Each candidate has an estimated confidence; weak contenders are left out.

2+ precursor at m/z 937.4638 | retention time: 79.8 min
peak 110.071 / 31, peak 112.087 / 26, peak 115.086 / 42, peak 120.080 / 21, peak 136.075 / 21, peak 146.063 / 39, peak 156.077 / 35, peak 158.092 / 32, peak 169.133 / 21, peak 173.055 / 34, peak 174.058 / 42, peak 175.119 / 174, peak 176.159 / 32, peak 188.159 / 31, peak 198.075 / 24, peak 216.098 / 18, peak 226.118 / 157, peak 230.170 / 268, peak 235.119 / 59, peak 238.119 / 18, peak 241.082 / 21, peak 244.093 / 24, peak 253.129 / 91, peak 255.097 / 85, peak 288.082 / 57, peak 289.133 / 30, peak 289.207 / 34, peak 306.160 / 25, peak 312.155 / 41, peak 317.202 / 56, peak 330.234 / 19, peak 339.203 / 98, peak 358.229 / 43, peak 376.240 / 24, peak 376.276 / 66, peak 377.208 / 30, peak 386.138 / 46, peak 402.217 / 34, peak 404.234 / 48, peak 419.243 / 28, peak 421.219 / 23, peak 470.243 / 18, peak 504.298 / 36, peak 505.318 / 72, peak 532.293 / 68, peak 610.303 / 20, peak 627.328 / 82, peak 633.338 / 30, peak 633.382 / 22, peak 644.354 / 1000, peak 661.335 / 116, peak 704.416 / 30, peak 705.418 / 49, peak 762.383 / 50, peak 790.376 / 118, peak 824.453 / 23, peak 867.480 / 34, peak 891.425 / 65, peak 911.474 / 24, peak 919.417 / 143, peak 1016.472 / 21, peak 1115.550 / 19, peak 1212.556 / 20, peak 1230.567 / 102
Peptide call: (+229.16)-SSQEEEPVDPQLMR (confident, 99%)
Elemental formula: C75[13C]4H129N20[15N]O29S | Precursor error: +2.1 ppm | Intensity explained: 71% | Bonds covered: 12 of 13 | Protein's organism: Homo sapiens | Neutral mass: 1872.913 Da | Order taken from the database: P10-Q11
Annotated peaks: immonium R-NH3 at 112.09 | y1-NH3+ at 158.09 | y1+ at 175.12 | SQ internal at 216.10 | PQ internal at 226.12 | tag ion at 230.17 | y2-NH3+ at 289.13 | a1+ at 289.21 | y2+ at 306.16 | PVD internal at 312.16 | b1+ at 317.20 | PQL internal at 339.20 | a2+ at 376.24 | y3-NH3+ at 402.22 | b2+ at 404.23 | y3+ at 419.24 | y7-NH3++ at 421.22 | PQLM internal at 470.24 | a3+ at 504.30 | b3+ at 532.29 | y5-NH3+ at 627.33 | a4+ at 633.34 | y5+ at 644.35 | b4+ at 661.34 | a5+ at 762.38 | b5+ at 790.38 | a6+ at 891.43 | b6+ at 919.42 | b7+ at 1016.47 | b8+ at 1115.55 | b9-H2O+ at 1212.56 | b9+ at 1230.57

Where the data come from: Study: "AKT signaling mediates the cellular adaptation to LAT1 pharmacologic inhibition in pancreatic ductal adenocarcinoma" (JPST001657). The material is from Homo sapiens. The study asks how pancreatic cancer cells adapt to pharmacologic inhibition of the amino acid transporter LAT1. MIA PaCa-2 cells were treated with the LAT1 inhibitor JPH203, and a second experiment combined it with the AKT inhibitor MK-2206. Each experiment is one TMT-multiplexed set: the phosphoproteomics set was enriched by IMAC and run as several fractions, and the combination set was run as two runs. Experimental condition: strain: MIA PaCa-2; material: cells. The peptides come from proteins digested with trypsin. Source instrument: Q Exactive.